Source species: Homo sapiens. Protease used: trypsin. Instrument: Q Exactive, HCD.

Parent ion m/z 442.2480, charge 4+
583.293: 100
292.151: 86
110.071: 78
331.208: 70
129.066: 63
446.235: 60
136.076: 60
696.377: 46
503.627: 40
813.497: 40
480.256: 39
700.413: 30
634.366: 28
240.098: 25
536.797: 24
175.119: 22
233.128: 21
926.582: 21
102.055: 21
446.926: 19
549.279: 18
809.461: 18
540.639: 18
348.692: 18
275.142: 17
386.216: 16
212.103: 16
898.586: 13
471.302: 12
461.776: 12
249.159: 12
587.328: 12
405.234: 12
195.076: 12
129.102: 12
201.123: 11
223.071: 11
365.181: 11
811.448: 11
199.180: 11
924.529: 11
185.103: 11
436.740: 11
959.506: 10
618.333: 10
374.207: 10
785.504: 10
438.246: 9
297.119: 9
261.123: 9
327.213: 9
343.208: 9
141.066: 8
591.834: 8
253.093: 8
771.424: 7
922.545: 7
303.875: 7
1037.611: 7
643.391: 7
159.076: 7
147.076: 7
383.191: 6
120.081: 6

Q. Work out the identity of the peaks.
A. 102.055 is a1, 110.071 is H immonium, 136.076 is Y immonium, 175.119 is y1, 233.128 is int. PY-CO, 240.098 is b2-H2O, 253.093 is int. HD, 261.123 is int. PY, 292.151 is y5++, 297.119 is b3-H2O, 327.213 is int. GLR, 331.208 is y3, 348.692 is y6++, 374.207 is int. PYL, 405.234 is y7++, 446.235 is y4, 446.926 is y11+++, 461.776 is y8++, 503.627 is y13+++, 583.293 is y5, 591.834 is y10++, 696.377 is y6, 809.461 is y7, 922.545 is y8

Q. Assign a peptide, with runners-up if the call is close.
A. EQGLRPYLLIHDGVR
Chance of being right: 0.99
Likely also present: ADLTEYLSTHYKAPR (4+, m/z 441.98): 343.208 is y3, 471.302 is y4, 634.366 is y5, 771.424 is y6, 959.506 is y8